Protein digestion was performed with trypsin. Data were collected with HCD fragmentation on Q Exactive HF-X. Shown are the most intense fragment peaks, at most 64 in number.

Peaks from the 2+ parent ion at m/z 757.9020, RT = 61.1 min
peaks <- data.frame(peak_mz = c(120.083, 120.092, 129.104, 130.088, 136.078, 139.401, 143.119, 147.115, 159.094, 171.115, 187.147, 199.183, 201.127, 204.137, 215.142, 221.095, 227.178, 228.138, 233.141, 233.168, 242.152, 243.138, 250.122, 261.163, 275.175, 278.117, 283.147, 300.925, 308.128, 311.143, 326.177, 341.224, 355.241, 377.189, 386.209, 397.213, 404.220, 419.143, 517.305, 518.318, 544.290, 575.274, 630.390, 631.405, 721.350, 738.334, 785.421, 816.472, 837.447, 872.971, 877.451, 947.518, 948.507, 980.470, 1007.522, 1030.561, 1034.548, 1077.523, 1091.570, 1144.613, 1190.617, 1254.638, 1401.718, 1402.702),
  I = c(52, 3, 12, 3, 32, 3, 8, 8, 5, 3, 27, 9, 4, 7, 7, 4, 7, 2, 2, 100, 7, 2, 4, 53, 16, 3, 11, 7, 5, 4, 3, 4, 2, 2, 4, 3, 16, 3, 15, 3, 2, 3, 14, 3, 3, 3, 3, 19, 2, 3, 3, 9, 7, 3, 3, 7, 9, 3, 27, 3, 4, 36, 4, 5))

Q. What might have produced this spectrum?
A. IFYGSMWLLEAGK (confident, 99%)

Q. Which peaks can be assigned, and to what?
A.
147.115 y1
204.137 y2
275.175 y3
404.220 y4
517.305 y5
630.390 y6
816.472 y7
947.518 y8
1034.548 y9
1091.570 y10
1254.638 y11
1401.718 y12
261.163 b2
129.104 y1-H2O
130.088 y1-NH3
386.209 y4-H2O
233.168 a2
199.183 internal LL-CO
215.142 internal LE-CO
221.095 internal YG
227.178 internal LL
243.138 internal LE
283.147 internal FY-CO
308.128 internal YGS
311.143 internal FY
120.083 imm. F
136.078 imm. Y
159.094 imm. W

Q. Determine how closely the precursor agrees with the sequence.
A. The error is +16.8 ppm, given a calculated m/z of 757.8892.